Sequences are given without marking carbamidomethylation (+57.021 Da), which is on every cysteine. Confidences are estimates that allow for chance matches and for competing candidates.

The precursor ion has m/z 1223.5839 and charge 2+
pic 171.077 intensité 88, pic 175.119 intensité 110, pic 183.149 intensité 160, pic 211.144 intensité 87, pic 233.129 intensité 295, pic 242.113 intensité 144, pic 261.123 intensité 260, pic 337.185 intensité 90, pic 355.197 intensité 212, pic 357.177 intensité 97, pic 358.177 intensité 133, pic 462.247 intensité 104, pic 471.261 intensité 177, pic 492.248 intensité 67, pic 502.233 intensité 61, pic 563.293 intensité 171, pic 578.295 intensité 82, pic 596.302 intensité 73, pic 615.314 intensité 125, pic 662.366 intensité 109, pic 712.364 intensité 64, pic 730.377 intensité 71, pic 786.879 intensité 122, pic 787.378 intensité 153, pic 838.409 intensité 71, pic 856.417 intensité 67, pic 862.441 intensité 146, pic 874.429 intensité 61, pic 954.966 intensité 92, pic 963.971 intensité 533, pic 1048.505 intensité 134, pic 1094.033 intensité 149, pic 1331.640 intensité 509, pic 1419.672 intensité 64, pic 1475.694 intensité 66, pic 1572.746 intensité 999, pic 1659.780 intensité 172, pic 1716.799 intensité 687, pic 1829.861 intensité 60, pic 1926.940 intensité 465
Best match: STAPYPIGSPGSPWGEAEVTTWR (0.99)
PTMs: none
Molecular formula: C111H160N28O35
Bond coverage: 14 of 22
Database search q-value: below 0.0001
Observed mass: 2445.153 Da
Stretches of unproven order: S1-A3, P6-I7, G11-S12, P13-W14, G15-E16, A17-E18, T21-W22
Peaks accounted for: 175.119 = y1, 462.247 = y3, 563.293 = y4, 662.366 = y5, 862.441 = y7, 1048.505 = y9, 1331.640 = y11, 1475.694 = y13, 1572.746 = y14, 786.879 = y14++, 1659.780 = y15, 1716.799 = y16, 1926.940 = y18, 963.971 = y18++, 1094.033 = y20++, 357.177 = b4, 730.377 = b7, 874.429 = b9, 954.966 = y18-H2O++, 171.077 = b2-H2O, 242.113 = b3-H2O, 502.233 = b5-H2O, 712.364 = b7-H2O, 856.417 = b9-H2O, 183.149 = internal PI-CO, 211.144 = internal PI, 233.129 = internal PY-CO, 261.123 = internal PY, 355.197 = internal PIGS, 358.177 = internal PYP, 471.261 = internal PYPI, 615.314 = internal PYPIGS, 787.378 = y14++ isotope

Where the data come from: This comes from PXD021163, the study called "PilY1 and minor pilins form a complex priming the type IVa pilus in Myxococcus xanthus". Species: Myxococcus xanthus DK 1622. Experimental condition: strain: DK1622 derivative. Enzyme used for proteolysis: trypsin. The data come from Q Exactive.